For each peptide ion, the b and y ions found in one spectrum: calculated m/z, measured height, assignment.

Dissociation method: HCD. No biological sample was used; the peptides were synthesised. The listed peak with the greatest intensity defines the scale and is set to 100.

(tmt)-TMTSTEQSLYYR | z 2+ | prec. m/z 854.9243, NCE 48
-----
175.119:100% "y1",
331.218:85% "b1",
338.182:21% "y2",
462.258:51% "b2",
501.246:10% "y3",
563.306:41% "b3",
614.330:8% "y4",
650.338:34% "b4",
701.362:5% "y5",
751.386:26% "b5",
829.420:8% "y6",
880.428:27% "b6",
958.463:2% "y7",
1008.487:11% "b7",
1059.510:3% "y8",
1095.519:5% "b8",
1146.543:2% "y9"
-----

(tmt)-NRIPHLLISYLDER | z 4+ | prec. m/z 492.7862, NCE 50
-----
175.119:49% "y1",
250.661:15% "b2^2+",
283.175:3% "b5^3+",
304.162:70% "y2",
307.203:4% "b3^2+",
344.213:3% "b1",
355.729:13% "b4^2+",
419.188:14% "y3",
424.259:100% "b5^2+",
425.270:7% "b9^3+",
480.801:32% "b6^2+",
500.314:9% "b2",
532.273:6% "y4",
537.343:11% "b7^2+",
613.398:4% "b3",
695.336:3% "y5",
710.451:6% "b4",
775.474:2% "b11^2+",
782.368:5% "y6",
847.510:5% "b5"
-----

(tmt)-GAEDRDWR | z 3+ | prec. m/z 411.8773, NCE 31
-----
175.119:21% "y1",
316.667:34% "y4^2+",
358.229:20% "b2",
361.198:100% "y2",
374.180:37% "y5^2+",
379.703:5% "b5^2+",
437.217:82% "b6^2+",
476.225:9% "y3",
487.271:30% "b3",
530.256:5% "b7^2+",
602.298:18% "b4"
-----

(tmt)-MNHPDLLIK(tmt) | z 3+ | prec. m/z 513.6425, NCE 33
-----
306.660:10% "b3^2+",
361.211:4% "b1",
376.276:40% "y1",
412.700:100% "b5^2+",
464.307:9% "y6^2+",
469.242:35% "b6^2+",
475.254:28% "b2",
489.360:61% "y2",
525.784:12% "b7^2+",
602.444:38% "y3",
612.313:52% "b3",
715.528:23% "y4",
824.392:3% "b5",
830.555:13% "y5",
927.608:7% "y6",
937.476:2% "b6"
-----

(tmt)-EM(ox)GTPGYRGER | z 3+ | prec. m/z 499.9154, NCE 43
-----
175.119:81% "y1",
181.095:1% "y3^2+",
259.146:4% "y4^2+",
304.162:3% "y2",
340.677:5% "y5^2+",
359.213:43% "b1",
361.183:31% "y3",
369.188:4% "y6^2+",
417.714:100% "y7^2+",
468.238:7% "y8^2+",
496.749:39% "y9^2+",
506.248:7% "b2",
563.270:11% "b3",
570.267:2% "y10^2+",
597.792:1% "b9^2+",
662.314:1% "b10^2+",
664.317:9% "b4",
680.347:1% "y5",
737.369:1% "y6",
818.392:17% "b6",
834.422:6% "y7"
-----

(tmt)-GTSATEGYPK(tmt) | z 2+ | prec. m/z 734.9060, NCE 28
-----
287.192:5% "b1",
376.276:3% "y1",
388.239:10% "b2",
473.328:100% "y2",
475.271:9% "b3",
546.308:17% "b4",
636.392:8% "y3",
647.356:12% "b5",
693.413:39% "y4",
776.399:38% "b6",
822.456:12% "y5",
833.420:14% "b7",
923.504:12% "y6",
994.541:5% "y7",
996.484:54% "b8",
1081.573:7% "y8",
1182.620:6% "y9"
-----

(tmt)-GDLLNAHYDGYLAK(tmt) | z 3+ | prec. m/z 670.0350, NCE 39
-----
287.192:33% "b1",
376.276:50% "y1",
402.219:35% "b2",
447.313:70% "y2",
475.766:36% "b7^2+",
515.303:48% "b3",
557.298:7% "b8^2+",
560.397:46% "y3",
598.319:6% "y8^2+",
614.812:30% "b9^2+",
628.387:52% "b4",
633.838:2% "y9^2+",
643.322:24% "b10^2+",
723.460:14% "y4",
724.854:8% "b11^2+",
742.430:95% "b5",
780.482:44% "y5",
813.467:100% "b6",
895.509:38% "y6",
950.526:7% "b7",
1058.572:25% "y7",
1195.631:4% "y8"
-----

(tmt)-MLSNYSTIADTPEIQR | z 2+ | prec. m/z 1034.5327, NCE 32
-----
175.119:17% "y1",
303.178:6% "y2",
361.211:40% "b1",
416.262:11% "y3",
474.295:25% "b2",
561.327:17% "b3",
642.357:18% "y5",
675.370:18% "b4",
743.405:100% "y6",
838.433:19% "b5",
858.432:10% "y7",
925.465:12% "b6",
929.469:15% "y8",
1026.513:30% "b7",
1042.553:5% "y9",
1139.597:12% "b8",
1143.600:5% "y10",
1210.634:6% "b9",
1230.632:9% "y11",
1325.661:34% "b10",
1393.696:6% "y12",
1426.708:6% "b11",
1594.771:5% "y14"
-----

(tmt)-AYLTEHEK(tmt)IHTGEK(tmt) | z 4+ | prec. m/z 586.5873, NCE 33
-----
376.276:28% "y1",
400.727:23% "y5^2+",
424.268:13% "y7^3+",
464.271:9% "b2",
467.282:9% "y8^3+",
472.756:19% "b6^2+",
477.606:74% "b8^3+",
505.318:10% "y2",
512.968:44% "y9^3+",
515.301:82% "b9^3+",
537.277:32% "b7^2+",
555.982:12% "y10^3+",
560.987:69% "b10^3+",
562.340:82% "y3",
577.355:12% "b3",
594.670:26% "b11^3+",
635.898:29% "y7^2+",
656.691:9% "b13^3+",
663.387:100% "y4",
678.402:10% "b4",
700.419:37% "y8^2+",
715.906:33% "b8^2+",
768.949:19% "y9^2+",
772.448:46% "b9^2+",
800.446:29% "y5",
807.445:42% "b5",
840.977:9% "b10^2+"
-----

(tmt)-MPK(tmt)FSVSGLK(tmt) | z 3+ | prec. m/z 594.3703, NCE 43
-----
361.211:95% "b1",
376.276:100% "y1",
408.264:14% "b3^2+",
481.799:16% "b4^2+",
489.360:28% "y2",
525.315:37% "b5^2+",
546.381:39% "y3",
574.849:8% "b6^2+",
618.365:13% "b7^2+",
633.413:73% "y4",
646.875:21% "b8^2+",
662.424:12% "y8^2+",
710.950:97% "y9^2+",
732.482:25% "y5",
815.521:4% "b3",
819.514:30% "y6",
962.590:4% "b4",
966.582:24% "y7"
-----